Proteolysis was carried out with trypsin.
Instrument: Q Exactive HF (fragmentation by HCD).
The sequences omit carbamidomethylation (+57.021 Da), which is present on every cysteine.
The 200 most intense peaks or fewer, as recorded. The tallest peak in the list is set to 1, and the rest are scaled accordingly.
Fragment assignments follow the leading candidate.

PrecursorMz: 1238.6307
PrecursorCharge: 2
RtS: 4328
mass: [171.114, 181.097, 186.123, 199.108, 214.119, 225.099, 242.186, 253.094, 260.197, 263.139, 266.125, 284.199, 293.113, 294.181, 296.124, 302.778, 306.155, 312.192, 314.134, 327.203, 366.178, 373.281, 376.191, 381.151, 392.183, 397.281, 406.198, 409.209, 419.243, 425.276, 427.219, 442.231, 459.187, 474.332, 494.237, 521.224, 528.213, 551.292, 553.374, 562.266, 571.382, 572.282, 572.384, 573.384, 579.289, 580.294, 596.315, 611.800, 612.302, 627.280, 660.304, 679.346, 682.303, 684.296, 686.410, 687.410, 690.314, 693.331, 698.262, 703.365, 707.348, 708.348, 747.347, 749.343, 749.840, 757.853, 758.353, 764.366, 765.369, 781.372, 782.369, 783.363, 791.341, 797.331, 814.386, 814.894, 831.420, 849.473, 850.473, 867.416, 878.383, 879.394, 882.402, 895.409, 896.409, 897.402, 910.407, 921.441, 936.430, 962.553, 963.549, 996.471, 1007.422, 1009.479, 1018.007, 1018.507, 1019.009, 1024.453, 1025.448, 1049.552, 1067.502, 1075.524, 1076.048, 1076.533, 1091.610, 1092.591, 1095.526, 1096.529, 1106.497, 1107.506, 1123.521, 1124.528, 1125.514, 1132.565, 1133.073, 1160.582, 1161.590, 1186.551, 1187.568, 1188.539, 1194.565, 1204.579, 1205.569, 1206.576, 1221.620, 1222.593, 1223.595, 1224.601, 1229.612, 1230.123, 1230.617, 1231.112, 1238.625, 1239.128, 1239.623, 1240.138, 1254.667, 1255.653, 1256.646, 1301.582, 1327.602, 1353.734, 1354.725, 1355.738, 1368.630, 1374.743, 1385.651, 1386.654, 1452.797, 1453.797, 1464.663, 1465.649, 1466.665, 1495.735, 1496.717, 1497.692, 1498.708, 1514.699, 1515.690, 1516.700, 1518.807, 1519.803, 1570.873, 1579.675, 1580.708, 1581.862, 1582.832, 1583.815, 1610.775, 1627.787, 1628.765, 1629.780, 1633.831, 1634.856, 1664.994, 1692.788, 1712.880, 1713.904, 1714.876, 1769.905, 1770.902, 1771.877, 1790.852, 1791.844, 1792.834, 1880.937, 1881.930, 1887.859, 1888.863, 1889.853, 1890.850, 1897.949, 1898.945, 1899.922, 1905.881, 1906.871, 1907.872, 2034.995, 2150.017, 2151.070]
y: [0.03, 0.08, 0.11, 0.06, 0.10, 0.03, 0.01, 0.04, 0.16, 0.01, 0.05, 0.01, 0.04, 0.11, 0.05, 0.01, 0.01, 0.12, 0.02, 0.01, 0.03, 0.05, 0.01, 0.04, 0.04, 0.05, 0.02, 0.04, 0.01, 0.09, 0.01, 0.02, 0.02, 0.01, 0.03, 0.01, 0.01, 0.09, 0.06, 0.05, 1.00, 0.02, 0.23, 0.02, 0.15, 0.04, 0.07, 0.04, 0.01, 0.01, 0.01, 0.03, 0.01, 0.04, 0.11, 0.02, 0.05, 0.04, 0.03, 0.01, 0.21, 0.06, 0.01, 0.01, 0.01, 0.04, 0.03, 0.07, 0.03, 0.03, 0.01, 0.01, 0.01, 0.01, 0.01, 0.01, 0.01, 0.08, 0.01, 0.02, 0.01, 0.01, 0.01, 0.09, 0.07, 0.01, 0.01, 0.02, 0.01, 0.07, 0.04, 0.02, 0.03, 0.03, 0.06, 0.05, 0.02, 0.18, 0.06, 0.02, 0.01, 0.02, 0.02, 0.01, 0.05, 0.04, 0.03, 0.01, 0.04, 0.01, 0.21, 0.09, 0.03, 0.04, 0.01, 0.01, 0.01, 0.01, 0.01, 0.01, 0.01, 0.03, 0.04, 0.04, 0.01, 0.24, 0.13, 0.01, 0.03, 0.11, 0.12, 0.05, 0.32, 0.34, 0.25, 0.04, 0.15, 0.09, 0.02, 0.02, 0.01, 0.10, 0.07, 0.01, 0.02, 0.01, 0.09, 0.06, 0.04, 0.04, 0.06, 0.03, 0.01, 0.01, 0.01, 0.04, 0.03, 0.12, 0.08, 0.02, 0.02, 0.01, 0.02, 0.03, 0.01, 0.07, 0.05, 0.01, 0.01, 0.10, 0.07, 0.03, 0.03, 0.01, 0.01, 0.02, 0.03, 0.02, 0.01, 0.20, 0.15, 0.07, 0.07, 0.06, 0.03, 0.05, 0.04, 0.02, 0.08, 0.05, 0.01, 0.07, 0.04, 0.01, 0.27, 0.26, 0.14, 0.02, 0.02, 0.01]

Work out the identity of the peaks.
260.20 y2+, 373.28 y3+, 474.33 y4+, 571.38 y5+, 686.41 y6+, 849.47 y7+, 962.55 y8+, 1091.61 y9+, 1254.67 y10+, 1353.73 y11+, 1452.80 y12+, 1712.88 y14+, 1769.91 y15+, 1897.95 y16+, 1018.01 y17++, 1075.52 y18++, 214.12 b2+, 327.20 b3+, 442.23 b4+, 579.29 b5+, 707.35 b6+, 764.37 b7+, 895.41 b8+, 1024.45 b9+, 1123.52 b10+, 562.27 b10++, 1222.59 b11+, 611.80 b11++, 1385.65 b12+, 693.33 b12++, 1514.70 b13+, 757.85 b13++, 1627.79 b14+, 814.39 b14++, 1790.85 b15+, 1905.88 b16+, 242.19 y2-H2O+, 553.37 y5-H2O+, 1880.94 y16-NH3+, 690.31 b6-NH3+, 747.35 b7-NH3+, 878.38 b8-NH3+, 1007.42 b9-NH3+, 1106.50 b10-NH3+, 1204.58 b11-H2O+, 1205.57 b11-NH3+, 1368.63 b12-NH3+, 749.34 b13-NH3++, 1887.86 b16-H2O+, 1888.86 b16-NH3+, 186.12 a2+, 551.29 a5+, 867.42 a8+, 1095.53 a10+, 1229.61 precursor-H2O++, 1230.12 precursor-NH3++, 1238.63 precursor++, 171.11 PT-CO internal, 181.10 PT-H2O internal, 199.11 PT internal, 225.10 DH-CO internal, 253.09 DH internal, 263.14 VY internal, 266.13 HQ internal, 293.11 YE internal, 294.18 PTI-H2O internal, 296.12 DPT-H2O internal, 312.19 PTI internal, 314.13 DPT internal, 366.18 IDH internal, 381.15 DHQ internal, 392.18 VYE internal, 406.20 YEL internal, 425.28 PTIL internal, 427.22 DPTI internal, 494.24 IDHQ internal, 521.22 ELYD internal, 572.38 y5+ isotope, 573.38 y5+ 2nd isotope, 580.29 b5+ isotope, 612.30 b11++ isotope, 687.41 y6+ isotope, 708.35 b6+ isotope, 749.84 b13-NH3++ isotope, 758.35 b13++ isotope, 765.37 b7+ isotope, 814.89 b14++ isotope, 850.47 y7+ isotope, 896.41 b8+ isotope, 963.55 y8+ isotope, 1018.51 y17++ isotope, 1019.01 y17++ 2nd isotope, 1025.45 b9+ isotope, 1096.53 a10+ isotope, 1107.51 b10-NH3+ isotope, 1124.53 b10+ isotope, 1206.58 b11-NH3+ isotope, 1223.60 b11+ isotope, 1224.60 b11+ 2nd isotope, 1230.62 precursor-NH3++ isotope, 1231.11 precursor-NH3++ 2nd isotope, 1239.13 precursor++ isotope, 1239.62 precursor++ 2nd isotope, 1386.65 b12+ isotope, 1453.80 y12+ isotope, 1515.69 b13+ isotope, 1516.70 b13+ 2nd isotope, 1770.90 y15+ isotope, 1791.84 b15+ isotope, 1792.83 b15+ 2nd isotope, 1881.93 y16-NH3+ isotope, 1889.85 b16-NH3+ isotope, 1890.85 b16-NH3+ 2nd isotope, 1898.95 y16+ isotope, 1906.87 b16+ isotope, 1907.87 b16+ 2nd isotope

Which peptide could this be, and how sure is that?
NVIDHQGMEVVYELYDPTILK
Estimated confidence: 99%